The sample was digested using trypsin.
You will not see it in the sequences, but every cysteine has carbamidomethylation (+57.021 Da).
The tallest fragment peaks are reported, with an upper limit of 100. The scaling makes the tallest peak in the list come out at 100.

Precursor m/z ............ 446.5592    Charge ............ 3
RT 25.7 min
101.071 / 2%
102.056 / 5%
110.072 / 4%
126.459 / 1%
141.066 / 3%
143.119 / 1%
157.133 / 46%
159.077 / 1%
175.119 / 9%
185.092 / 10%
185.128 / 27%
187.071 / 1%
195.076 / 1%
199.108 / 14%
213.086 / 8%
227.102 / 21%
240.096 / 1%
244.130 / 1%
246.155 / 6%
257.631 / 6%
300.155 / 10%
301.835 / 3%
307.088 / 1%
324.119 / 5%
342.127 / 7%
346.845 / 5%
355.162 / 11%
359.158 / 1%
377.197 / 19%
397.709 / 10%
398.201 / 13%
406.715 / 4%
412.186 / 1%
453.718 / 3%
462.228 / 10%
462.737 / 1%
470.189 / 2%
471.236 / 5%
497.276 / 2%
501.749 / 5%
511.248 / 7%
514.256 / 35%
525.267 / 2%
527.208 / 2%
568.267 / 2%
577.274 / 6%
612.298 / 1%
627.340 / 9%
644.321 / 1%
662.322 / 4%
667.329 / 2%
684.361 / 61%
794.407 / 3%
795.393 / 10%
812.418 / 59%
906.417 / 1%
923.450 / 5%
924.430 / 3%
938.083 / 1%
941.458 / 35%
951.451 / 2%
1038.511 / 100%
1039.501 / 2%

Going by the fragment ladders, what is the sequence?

The 3+ precursor ion, m/z 446.5592, has neutral mass 1336.656 Da.

Reading from the C-terminal end, the y series starts at water plus a proton (19.018):
y1 175.119: +156.101 = R
y2 246.155: +71.036 = A
y3 377.197: +131.042 = M
y4 514.256: +137.059 = H
y5 627.340: +113.084 = L/I
y6 684.361: +57.021 = G
y7 812.418: +128.057 = Q
y8 941.458: +129.040 = E
y9 1038.511: +97.053 = P
MH+ - last y ion: 299.15 = a mass that would fit L/I + W

b fragments, read from the N-terminus, starting with one proton (1.007):
b2 185.128: +184.121 = a mass that would fit A + L/I
b3 300.155: +115.027 = D

Result: [184.121]DPEQGLHMAR, incomplete where a mass is shown. Mass does not tell L from I, so L stands for either.

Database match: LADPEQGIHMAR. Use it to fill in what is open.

184.121 Da is LA, whose residues add up to 184.121.
Peptide mass: 1336.656 Da (calculated).

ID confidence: almost certain, 99%
What each peak is: 101.071 -> imm. Q, 102.056 -> imm. E, 110.072 -> imm. H, 157.133 -> a2, 159.077 -> int(AD-28), 175.119 -> y1, 185.092 -> int(DP-28), 185.128 -> b2, 187.071 -> int(AD), 199.108 -> int(PE-28), 213.086 -> int(DP), 227.102 -> int(PE), 246.155 -> y2, 257.631 -> y4^2+, 300.155 -> b3, 324.119 -> int(DPE-18), 342.127 -> int(DPE), 346.845 -> y9^3+, 355.162 -> int(PEQ), 377.197 -> y3, 398.201 -> y7-17^2+, 406.715 -> y7^2+, 462.228 -> y8-18^2+, 470.189 -> int(DPEQ), 471.236 -> y8^2+, 511.248 -> y9-17^2+, 514.256 -> y4, 525.267 -> int(PEQGI), 568.267 -> y10-18^2+, 577.274 -> y10^2+, 627.340 -> y5, 662.322 -> int(PEQGIH), 667.329 -> y6-17, 684.361 -> y6, 795.393 -> y7-17, 812.418 -> y7, 923.450 -> y8-18, 924.430 -> y8-17, 941.458 -> y8, 1038.511 -> y9